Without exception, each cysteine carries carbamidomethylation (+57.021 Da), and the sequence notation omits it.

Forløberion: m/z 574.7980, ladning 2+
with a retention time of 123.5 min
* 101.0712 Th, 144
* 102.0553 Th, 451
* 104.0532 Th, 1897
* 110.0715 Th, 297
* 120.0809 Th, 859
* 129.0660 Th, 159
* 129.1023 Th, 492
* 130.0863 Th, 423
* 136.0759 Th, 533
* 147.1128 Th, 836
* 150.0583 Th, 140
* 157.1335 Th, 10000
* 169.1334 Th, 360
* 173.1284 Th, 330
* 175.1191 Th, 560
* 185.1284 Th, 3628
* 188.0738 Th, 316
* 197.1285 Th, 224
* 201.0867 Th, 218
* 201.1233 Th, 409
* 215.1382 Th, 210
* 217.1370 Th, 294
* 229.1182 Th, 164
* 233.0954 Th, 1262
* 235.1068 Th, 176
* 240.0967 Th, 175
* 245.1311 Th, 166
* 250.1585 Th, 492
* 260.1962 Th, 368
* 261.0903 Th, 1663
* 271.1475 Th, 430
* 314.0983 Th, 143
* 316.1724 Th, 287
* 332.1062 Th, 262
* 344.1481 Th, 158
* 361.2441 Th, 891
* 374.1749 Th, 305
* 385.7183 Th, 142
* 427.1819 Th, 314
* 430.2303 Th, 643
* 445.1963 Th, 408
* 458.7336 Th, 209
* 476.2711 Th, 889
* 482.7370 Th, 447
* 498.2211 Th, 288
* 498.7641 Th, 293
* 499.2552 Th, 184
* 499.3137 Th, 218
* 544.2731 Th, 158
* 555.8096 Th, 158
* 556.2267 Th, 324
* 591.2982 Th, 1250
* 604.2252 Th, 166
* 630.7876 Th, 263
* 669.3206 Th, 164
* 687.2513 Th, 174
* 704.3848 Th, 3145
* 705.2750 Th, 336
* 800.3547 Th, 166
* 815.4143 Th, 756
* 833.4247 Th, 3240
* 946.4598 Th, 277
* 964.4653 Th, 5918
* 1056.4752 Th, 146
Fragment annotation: 147.1128 -> y(1) +K | 260.1962 -> y(2) +L | 361.2441 -> y(3) +T | 476.2711 -> y(4) +D | 591.2982 -> y(5) +D | 704.3848 -> y(6) +L | 833.4247 -> y(7) +E | 964.4653 -> y(8) +M | 482.7370 -> y(8)++ | 185.1284 -> b(2) +AI | 316.1724 -> b(3) +M | 129.1023 -> y(1)-H2O | 130.0863 -> y(1)-NH3 | 815.4143 -> y(7)-H2O | 946.4598 -> y(8)-H2O | 157.1335 -> a(2) | 197.1285 -> TL-H2O internal | 201.1233 -> LD-CO internal | 215.1382 -> TL internal | 217.1370 -> IM-CO internal | 229.1182 -> LD internal | 233.0954 -> ME-CO internal | 245.1311 -> IM internal | 261.0903 -> ME internal | 314.0983 -> DDT-H2O internal | 332.1062 -> DDT internal | 344.1481 -> LDD internal | 374.1749 -> IME internal | 445.1963 -> LDDT internal | 102.0553 -> E immonium | 104.0532 -> M immonium
Call: AIMELDDTLK
Confidence in the match: high, 99%
Formula: C49H85N11O18S
Precursor error: +1.7 ppm

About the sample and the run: Species of origin: Homo sapiens. Sample conditions: material: colorectal tissue, microdissected cells (FFPE); clinical group: cancer. The data were collected using HCD fragmentation.